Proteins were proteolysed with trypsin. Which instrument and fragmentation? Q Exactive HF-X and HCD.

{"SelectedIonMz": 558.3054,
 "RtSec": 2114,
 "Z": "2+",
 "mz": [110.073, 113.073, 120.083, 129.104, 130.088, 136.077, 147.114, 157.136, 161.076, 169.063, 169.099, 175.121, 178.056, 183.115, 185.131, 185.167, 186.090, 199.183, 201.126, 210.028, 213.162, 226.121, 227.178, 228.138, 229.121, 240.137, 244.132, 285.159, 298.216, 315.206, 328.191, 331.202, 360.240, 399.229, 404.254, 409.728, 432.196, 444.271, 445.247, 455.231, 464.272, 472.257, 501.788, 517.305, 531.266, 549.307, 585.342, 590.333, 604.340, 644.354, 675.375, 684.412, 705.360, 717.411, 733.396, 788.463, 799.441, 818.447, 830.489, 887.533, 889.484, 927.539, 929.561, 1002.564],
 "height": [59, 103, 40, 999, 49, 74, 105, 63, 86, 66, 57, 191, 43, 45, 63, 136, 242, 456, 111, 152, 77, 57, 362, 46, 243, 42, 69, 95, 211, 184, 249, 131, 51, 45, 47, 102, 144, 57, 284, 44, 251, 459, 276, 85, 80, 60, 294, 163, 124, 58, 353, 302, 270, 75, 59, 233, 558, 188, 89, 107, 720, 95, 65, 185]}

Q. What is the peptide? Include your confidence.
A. GMKDVLPAER
Certainty: almost certain

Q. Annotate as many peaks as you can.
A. {"175.121": "y1 +R", "472.257": "y4 +PAE", "585.342": "y5 +L", "684.412": "y6 +V", "799.441": "y7 +D", "927.539": "y8 +K", "464.272": "y8++", "432.196": "b4", "531.266": "b5 +V", "644.354": "b6 +L", "455.231": "y4-NH3", "161.076": "a2", "328.191": "internal DVL"}
Looks chimeric with: ILALDTEKGR/2 at m/z 558.33, with b2 227.178, b3 298.216, y3 360.240, y5 590.333, y6 705.360, y7 818.447, y8 889.484, y9 1002.564